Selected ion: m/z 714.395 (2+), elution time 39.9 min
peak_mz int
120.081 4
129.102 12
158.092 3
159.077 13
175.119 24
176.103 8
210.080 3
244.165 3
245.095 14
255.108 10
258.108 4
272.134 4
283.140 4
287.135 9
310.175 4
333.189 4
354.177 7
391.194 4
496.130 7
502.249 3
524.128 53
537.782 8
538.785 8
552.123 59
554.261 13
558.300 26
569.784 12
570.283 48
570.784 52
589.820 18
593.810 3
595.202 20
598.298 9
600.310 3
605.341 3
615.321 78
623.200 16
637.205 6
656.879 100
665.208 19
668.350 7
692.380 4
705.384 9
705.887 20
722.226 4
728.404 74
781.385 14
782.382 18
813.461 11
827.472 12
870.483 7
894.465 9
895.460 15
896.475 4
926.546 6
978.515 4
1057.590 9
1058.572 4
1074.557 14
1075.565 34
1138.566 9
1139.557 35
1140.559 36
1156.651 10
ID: DRVMVVLGPQTGR
Estimated probability: 99%
Could also be: none
Modifications: none | Theoretical neutral mass: 1426.7715 Da | Intensity explained: 44% | Bond coverage: 10 of 12 | Protein match: G-patch domain and KOW motifs-containing protein (GPKOW, Q92917) | Location: 420-432 | Precursor neutral mass: 1426.775 Da | Residues whose order the peaks leave open: P9-Q10, T11-G12
Fragment annotation: 656.879 [y12 2+], 615.321 [y6], 728.404 [y7], 558.300 [y5], 175.119 [y1], 705.887 [parent-NH3 2+], 589.820 [b11-H2O 2+], 159.077 [internal-TG], 827.472 [y8], 813.461 [b7], 1156.651 [y11], 255.108 [b2-NH3], 705.384 [parent-H2O 2+], 287.135 [internal-QTG], 598.298 [y6-NH3], 1057.590 [y10], 870.483 [b8], 354.177 [b3-NH3], 926.546 [y9], 333.189 [y3], 283.140 [internal-GPQ], 272.134 [b2], 502.249 [b4], 158.092 [y1-NH3]

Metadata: This sample is of Homo sapiens origin. Fragmentation was done with HCD.